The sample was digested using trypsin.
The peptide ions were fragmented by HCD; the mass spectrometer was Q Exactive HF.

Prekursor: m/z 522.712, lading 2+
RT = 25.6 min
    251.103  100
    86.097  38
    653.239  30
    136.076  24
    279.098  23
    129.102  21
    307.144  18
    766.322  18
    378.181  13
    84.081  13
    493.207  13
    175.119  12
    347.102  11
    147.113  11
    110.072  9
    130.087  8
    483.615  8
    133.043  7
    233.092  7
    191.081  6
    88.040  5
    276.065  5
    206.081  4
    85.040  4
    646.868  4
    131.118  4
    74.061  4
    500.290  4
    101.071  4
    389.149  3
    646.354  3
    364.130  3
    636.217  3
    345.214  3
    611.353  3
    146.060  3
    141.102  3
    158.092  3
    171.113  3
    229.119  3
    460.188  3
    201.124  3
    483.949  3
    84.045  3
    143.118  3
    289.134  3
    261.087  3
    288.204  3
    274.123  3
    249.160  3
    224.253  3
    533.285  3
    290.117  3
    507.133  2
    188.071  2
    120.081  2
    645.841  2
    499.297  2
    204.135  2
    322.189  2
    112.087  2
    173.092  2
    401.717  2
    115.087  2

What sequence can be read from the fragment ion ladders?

A neutral mass of 1043.409 Da follows from the precursor at m/z 522.712 with charge 2+.

From a start of water plus a proton (19.018), the y ions read from the C-terminal end:
y1 147.113: +128.095 = K
y2 307.144: +160.031 = C(+57.02)
y3 378.181: +71.037 = A
y4 493.207: +115.026 = D
y5 653.239: +160.032 = C(+57.02)
y6 766.322: +113.083 = L/I
MH+ minus the last y ion: 278.09 = perhaps D + Y, or F + M, or M + M(+15.99) (order unknown)

So far the sequence reads [278.09]LC[+57.0215]DAC[+57.0215]K, with masses in place of the unread parts. L is written for L/I.

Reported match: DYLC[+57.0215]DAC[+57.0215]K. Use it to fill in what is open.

- DY: calculated 278.090, observed 278.09
The whole peptide comes to 1043.405 Da, against 1043.409 measured.

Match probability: 99%
What each peak is:
147.113,y1
307.144,y2
378.181,y3
493.207,y4
653.239,y5
766.322,y6
279.098,b2
129.102,y1-H2O
130.087,y1-NH3
289.134,y2-H2O
290.117,y2-NH3
636.217,y5-NH3
261.087,b2-H2O
88.040,a1
251.103,a2
274.123,internal LC[+57.0215]
276.065,internal C[+57.0215]D
347.102,internal C[+57.0215]DA
389.149,internal LC[+57.0215]D
460.188,internal LC[+57.0215]DA
507.133,internal C[+57.0215]DAC[+57.0215]
84.081,imm(K-NH3)
86.097,imm(L/I)
133.043,imm(C(cam))
136.076,imm(Y)